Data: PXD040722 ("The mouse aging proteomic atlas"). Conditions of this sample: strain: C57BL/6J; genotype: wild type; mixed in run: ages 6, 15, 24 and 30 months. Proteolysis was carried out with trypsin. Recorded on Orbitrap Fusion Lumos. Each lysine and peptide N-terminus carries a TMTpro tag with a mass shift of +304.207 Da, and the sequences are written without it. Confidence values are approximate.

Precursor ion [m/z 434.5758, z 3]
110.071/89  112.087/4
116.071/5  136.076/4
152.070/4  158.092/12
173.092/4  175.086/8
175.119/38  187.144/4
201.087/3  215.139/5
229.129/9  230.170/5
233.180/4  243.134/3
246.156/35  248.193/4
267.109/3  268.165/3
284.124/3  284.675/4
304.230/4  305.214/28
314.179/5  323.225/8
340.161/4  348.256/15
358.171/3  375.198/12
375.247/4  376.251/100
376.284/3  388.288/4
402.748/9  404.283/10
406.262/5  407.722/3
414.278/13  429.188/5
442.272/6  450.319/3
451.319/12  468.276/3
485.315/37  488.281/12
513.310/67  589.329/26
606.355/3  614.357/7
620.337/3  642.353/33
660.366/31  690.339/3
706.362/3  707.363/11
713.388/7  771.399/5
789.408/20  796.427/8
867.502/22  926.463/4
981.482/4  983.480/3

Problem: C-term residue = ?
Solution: R = arginine.

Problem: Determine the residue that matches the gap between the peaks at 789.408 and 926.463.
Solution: The residue mass of histidine (H) is 137.059, which matches the gap of 137.055.

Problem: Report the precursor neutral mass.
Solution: 1300.706 Da, which is the difference m/z − 1.00728 multiplied by 3.

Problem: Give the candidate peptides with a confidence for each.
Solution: AHEATLEAR
Posterior probability: 0.99
Next best: none in contention

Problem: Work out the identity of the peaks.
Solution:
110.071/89 [immonium H]  112.087/4 [immonium R-NH3]
116.071/5 [?]  136.076/4 [?]
152.070/4 [?]  158.092/12 [y1-NH3]
173.092/4 [internal-AT]  175.086/8 [?]
175.119/38 [y1]  187.144/4 [internal-TL-CO]
201.087/3 [internal-EA]  215.139/5 [internal-TL]
229.129/9 [y2-NH3]  230.170/5 [?]
233.180/4 [?]  243.134/3 [internal-LE]
246.156/35 [y2]  248.193/4 [?]
267.109/3 [internal-HE]  268.165/3 [?]
284.124/3 [?]  284.675/4 [?]
304.230/4 [?]  305.214/28 [whole tag]
314.179/5 [?]  323.225/8 [?]
340.161/4 [?]  348.256/15 [a1]
358.171/3 [y3-NH3]  375.198/12 [y3]
375.247/4 [?]  376.251/100 [b1]
376.284/3 [?]  388.288/4 [?]
402.748/9 [?]  404.283/10 [?]
406.262/5 [?]  407.722/3 [b5²⁺]
414.278/13 [?]  429.188/5 [?]
442.272/6 [?]  450.319/3 [?]
451.319/12 [?]  468.276/3 [?]
485.315/37 [a2]  488.281/12 [y4]
513.310/67 [b2]  589.329/26 [y5]
606.355/3 [?]  614.357/7 [a3]
620.337/3 [?]  642.353/33 [b3]
660.366/31 [y6]  690.339/3 [?]
706.362/3 [?]  707.363/11 [?]
713.388/7 [b4]  771.399/5 [y7-H2O]
789.408/20 [y7]  796.427/8 [b5-H2O]
867.502/22 [?]  926.463/4 [y8]
981.482/4 [?]  983.480/3 [?]